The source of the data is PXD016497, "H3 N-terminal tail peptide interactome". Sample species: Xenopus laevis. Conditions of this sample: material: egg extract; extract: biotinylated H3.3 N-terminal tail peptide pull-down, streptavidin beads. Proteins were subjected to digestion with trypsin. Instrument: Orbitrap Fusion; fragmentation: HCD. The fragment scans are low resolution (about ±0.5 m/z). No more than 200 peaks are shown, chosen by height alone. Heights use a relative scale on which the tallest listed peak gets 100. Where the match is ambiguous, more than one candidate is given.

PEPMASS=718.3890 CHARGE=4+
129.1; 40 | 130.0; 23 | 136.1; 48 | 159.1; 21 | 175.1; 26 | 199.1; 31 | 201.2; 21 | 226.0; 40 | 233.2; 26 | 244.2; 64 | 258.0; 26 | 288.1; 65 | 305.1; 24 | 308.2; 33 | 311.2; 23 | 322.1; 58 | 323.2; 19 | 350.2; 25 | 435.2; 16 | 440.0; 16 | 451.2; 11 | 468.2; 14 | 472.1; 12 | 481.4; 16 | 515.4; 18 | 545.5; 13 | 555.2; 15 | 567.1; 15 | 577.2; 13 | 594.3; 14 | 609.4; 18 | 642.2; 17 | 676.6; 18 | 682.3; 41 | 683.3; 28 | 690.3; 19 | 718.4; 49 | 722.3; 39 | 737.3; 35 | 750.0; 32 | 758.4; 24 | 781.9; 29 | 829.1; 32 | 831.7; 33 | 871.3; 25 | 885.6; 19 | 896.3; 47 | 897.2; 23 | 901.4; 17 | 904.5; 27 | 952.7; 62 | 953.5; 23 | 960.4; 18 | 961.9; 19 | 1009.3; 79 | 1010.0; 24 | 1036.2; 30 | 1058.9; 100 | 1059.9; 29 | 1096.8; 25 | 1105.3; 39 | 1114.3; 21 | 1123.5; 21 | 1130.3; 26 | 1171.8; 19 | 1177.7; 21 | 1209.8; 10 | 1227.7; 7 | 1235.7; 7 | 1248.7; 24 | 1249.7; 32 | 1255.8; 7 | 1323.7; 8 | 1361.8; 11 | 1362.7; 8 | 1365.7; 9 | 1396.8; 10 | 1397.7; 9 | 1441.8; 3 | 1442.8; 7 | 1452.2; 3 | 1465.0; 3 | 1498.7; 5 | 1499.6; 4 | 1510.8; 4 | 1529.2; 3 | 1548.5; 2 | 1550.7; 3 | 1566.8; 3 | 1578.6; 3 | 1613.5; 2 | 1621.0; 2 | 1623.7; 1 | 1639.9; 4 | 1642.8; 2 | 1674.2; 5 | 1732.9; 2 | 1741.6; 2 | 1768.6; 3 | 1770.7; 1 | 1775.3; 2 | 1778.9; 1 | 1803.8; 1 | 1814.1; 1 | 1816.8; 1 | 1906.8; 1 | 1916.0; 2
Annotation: 175.1: y1 +R, 288.1: y2 +L, 545.5: y4 +EQ, 901.4: y7 +KEV, 451.2: y7 2+, 1177.7: y9 +YL, 1248.7: y10 +A, 1361.8: y11 +I, 1498.7: y12 +H, 750.0: y12 2+, 831.7: y13 2+ +Y, 896.3: y14 2+ +E, 952.7: y15 2+ +L, 1009.3: y16 2+ +L, 1058.9: y17 2+ +V, 781.9: y19 3+ +VQ, 244.2: b2 +EN, 1209.8: b11, 1114.3: b19 2+, 226.0: b2-H2O, 609.4: b6-H2O, 1105.3: b19-H2O 2+, 737.3: b7-H2O or b19-H2O 3+, 136.1: Y immonium, 1362.7: y11 M+1, 1499.6: y12 M+1
Proposed peptide: ENIGNVQVLLEYHIAYLKEVEQLR
Confidence in the match: 99%
Residues whose order the peaks leave open: E1-N2, I3-N5, V6-Q7, Y16-L17, K18-E19, E21-Q22